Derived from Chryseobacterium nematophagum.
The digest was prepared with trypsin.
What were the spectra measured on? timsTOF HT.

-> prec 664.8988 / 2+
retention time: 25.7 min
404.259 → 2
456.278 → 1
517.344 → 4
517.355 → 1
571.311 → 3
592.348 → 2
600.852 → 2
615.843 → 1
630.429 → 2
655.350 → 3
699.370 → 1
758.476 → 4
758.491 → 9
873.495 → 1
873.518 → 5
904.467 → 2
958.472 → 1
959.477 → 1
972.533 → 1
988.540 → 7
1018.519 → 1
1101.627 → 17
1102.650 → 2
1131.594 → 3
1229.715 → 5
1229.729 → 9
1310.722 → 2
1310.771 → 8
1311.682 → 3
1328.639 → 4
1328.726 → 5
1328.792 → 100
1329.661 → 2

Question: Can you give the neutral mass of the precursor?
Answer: 1327.783 Da; that is (m/z − 1.00728) times 2.

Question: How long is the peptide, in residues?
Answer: Length: 11 residues.

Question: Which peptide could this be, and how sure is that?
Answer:
- VKIDN[Deamidated]QIITRK (98%)

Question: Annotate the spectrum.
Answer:
* 404.259 = y3
* 517.344 = y4
* 630.429 = y5
* 758.491 = y6
* 873.518 = y7
* 988.540 = y8
* 1101.627 = y9
* 1229.715 = y10
* 456.278 = b4
* 571.311 = b5
* 699.370 = b6
* 1328.792 = precursor

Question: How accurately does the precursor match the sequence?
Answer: The calculated m/z comes out at 664.8985, for an error of +0.5 ppm.

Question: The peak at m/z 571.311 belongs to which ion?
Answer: m/z 571.311, ion b5, the first 5 residues (VKIDN), charge 1+.